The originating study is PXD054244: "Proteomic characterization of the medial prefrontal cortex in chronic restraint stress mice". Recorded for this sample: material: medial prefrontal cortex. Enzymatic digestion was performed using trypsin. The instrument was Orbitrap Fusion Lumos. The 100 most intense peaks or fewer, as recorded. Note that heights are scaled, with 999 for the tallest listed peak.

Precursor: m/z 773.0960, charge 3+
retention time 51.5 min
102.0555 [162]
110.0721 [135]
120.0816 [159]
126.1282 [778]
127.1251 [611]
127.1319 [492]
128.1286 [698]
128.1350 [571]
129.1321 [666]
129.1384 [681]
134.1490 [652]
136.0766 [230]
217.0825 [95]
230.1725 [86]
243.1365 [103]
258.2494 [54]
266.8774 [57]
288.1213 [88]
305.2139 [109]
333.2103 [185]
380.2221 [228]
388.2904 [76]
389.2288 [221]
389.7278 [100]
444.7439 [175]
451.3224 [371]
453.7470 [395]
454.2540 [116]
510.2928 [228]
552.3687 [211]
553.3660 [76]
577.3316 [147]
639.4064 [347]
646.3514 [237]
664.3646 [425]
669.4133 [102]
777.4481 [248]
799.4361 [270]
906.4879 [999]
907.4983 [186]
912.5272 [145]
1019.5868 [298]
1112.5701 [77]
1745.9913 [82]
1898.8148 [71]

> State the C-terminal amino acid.
It is lysine (K).

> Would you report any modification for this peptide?
Affirmative: a TMTpro tag on the N-terminus, carbamidomethylation on C14 and a TMTpro tag on K17.

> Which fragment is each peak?
m/z 451.3224: y1+ +K[TMTpro]
m/z 552.3687: y2+ +T
m/z 639.4064: y3+ +S
m/z 799.4361: y4+ +C[Carbamidomethyl]
m/z 912.5272: y5+ +L
m/z 577.3316: b4+
m/z 664.3646: b5+ +S
m/z 777.4481: b6+ +L
m/z 906.4879: b7+ +E
m/z 1019.5868: b8+ +L
m/z 646.3514: b5-H2O+
m/z 217.0825: SE internal
m/z 243.1365: LE internal
m/z 288.1213: SEA internal
m/z 102.0555: imm(E)
m/z 126.1282: tag reporter
m/z 127.1251: tag reporter
m/z 127.1319: tag reporter
m/z 128.1286: tag reporter
m/z 128.1350: tag reporter
m/z 129.1321: tag reporter
m/z 129.1384: tag reporter
m/z 134.1490: tag reporter
m/z 907.4983: b7+ M+1

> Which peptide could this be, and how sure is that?
[TMTpro]-GSAGSLELVSEALC[Carbamidomethyl]STK[TMTpro]
Confidence in the match: high, 99%

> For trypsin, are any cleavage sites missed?
None present.

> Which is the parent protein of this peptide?
ATP-binding cassette sub-family A member 7 (Abca7, Q91V24), residues 209 to 225.

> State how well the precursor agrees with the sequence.
+7.3 ppm, based on a calculated m/z of 773.0903.